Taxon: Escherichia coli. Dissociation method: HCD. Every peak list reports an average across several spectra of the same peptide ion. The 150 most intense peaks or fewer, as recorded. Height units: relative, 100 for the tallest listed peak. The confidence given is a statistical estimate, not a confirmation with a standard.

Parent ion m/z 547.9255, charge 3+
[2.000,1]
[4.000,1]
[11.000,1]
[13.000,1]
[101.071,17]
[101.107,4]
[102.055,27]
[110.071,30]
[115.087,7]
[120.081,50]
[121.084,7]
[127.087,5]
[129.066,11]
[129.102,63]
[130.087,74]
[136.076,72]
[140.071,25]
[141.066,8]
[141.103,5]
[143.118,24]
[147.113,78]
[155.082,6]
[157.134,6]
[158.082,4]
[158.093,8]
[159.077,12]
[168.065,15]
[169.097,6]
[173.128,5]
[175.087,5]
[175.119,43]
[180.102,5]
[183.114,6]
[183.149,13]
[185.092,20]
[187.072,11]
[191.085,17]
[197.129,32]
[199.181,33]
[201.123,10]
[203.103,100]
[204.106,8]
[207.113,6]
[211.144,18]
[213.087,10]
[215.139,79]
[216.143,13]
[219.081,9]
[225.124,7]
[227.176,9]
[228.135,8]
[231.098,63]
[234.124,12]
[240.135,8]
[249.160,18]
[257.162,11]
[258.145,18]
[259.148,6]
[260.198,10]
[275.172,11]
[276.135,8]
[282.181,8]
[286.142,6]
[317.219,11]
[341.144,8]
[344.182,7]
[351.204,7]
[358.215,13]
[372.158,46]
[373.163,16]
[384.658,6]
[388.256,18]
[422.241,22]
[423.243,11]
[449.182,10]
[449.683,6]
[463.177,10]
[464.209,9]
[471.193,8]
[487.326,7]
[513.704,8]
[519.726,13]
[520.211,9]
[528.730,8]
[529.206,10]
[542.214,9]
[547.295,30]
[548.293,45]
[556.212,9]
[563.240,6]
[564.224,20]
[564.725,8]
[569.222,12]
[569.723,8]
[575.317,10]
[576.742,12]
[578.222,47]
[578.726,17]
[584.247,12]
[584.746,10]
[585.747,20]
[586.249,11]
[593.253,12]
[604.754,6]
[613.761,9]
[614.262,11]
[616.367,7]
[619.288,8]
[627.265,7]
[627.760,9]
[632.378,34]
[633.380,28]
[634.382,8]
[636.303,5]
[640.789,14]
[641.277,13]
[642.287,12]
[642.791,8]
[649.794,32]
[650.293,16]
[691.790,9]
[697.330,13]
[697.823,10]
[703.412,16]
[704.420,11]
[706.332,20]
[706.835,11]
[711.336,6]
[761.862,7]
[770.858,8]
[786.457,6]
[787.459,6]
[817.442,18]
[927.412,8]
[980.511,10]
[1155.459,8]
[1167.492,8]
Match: TEIIEESEGEVAGIK with a potassium ion in place of a proton (+37.956 Da) (unlocalised)
Match confidence: confident
Fragment assignments:
y1 +K 147.113
y2 +I 260.198
y3 +G 317.219
y4 +A 388.256
y5 +V 487.326
y7 +GE[+37.9559] 711.336
y9 +SE 927.412
y9^2 464.209
y10^2 +E 528.730
y11^2 +E 593.253
y12^2 +I 649.794
y13^2 +I 706.332
y14^2 +E 770.858
b2 +TE 231.098
b3 +I 344.182
b10 1155.459
y1-18 129.102
y1-17 130.087
y6-18 636.303
y10-18^2 519.726
y10-17^2 520.211
y11-18 1167.492
y11-18^2 584.247
y12-18^2 640.789
y12-17^2 641.277
y13-17^2 697.823
y14-18^2 761.862
b2-18 213.087
b6-18 697.330
a2 203.103
internal VAG 228.135
Imm-K 101.107
Imm-E 102.055
a2 13C 204.106
y11-18^2 13C 584.746
y12^2 13C 650.293
y13^2 13C 706.835